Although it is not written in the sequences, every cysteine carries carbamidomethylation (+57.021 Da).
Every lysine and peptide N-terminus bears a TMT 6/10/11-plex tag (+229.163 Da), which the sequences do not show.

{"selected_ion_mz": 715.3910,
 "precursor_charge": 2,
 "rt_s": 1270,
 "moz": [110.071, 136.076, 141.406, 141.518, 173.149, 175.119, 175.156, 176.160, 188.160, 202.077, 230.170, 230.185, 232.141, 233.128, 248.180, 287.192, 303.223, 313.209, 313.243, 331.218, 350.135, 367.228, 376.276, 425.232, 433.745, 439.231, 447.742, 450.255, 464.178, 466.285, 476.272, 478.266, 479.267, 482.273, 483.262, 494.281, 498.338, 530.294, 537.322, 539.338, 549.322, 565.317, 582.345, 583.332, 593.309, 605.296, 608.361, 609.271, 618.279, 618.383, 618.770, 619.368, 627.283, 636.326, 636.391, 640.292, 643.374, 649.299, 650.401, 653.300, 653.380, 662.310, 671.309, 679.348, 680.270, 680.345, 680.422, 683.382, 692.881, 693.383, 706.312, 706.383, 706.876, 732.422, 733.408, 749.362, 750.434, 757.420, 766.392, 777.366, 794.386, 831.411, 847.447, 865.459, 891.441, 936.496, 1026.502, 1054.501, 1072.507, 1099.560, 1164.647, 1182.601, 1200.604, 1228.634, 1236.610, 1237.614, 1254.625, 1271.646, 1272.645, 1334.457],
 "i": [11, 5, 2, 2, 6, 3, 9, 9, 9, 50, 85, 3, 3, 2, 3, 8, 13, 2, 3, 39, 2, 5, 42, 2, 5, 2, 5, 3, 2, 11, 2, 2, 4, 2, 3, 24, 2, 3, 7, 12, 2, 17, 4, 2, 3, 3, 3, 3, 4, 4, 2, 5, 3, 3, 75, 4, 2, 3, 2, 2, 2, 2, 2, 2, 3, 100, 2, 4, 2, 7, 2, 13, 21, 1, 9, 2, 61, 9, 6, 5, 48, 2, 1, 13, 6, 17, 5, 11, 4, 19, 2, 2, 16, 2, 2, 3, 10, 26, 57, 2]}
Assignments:
| m/z | ion |
|---|---|
| 376.28 | y1 |
| 539.34 | y2 |
| 636.39 | y3 |
| 750.43 | y4 |
| 865.46 | y5 |
| 936.50 | y6 |
| 1099.56 | y7 |
| 331.22 | b1 |
| 494.28 | b2 |
| 565.32 | b3 |
| 680.35 | b4 |
| 794.39 | b5 |
| 891.44 | b6 |
| 1054.50 | b7 |
| 618.38 | y3-H2O |
| 619.37 | y3-NH3 |
| 732.42 | y4-H2O |
| 733.41 | y4-NH3 |
| 847.45 | y5-H2O |
| 476.27 | b2-H2O |
| 777.37 | b5-NH3 |
| 303.22 | a1 |
| 466.29 | a2 |
| 537.32 | a3 |
| 766.39 | a5 |
| 1026.50 | a7 |
| 706.38 | prec-H2O^2+ |
| 706.88 | prec-NH3^2+ |
| 350.14 | int(YAD) |
| 464.18 | int(YADN) |
| 136.08 | immonium Y |
| 230.17 | cleaved tag |
Candidates: {"TYADNPYK": 0.99}
Error: +1.4 ppm
Source protein: Threonine--tRNA ligase (thrS, A0A1Z3W040)
Residues: 148-155
Precursor neutral mass: 1428.767 Da
Stretches of unproven order: none

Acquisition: The biological source of the sample is Chryseobacterium sp. P567. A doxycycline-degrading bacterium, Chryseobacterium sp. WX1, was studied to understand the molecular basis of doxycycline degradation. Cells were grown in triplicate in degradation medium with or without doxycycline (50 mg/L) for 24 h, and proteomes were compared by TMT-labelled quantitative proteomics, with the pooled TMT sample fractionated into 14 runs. Sample details: strain: WX1; material: cells; time: 24 h; medium: doxycycline degradation medium. Protease for the digest: trypsin. Precursors were fragmented using HCD; instrument: Orbitrap Exploris 480.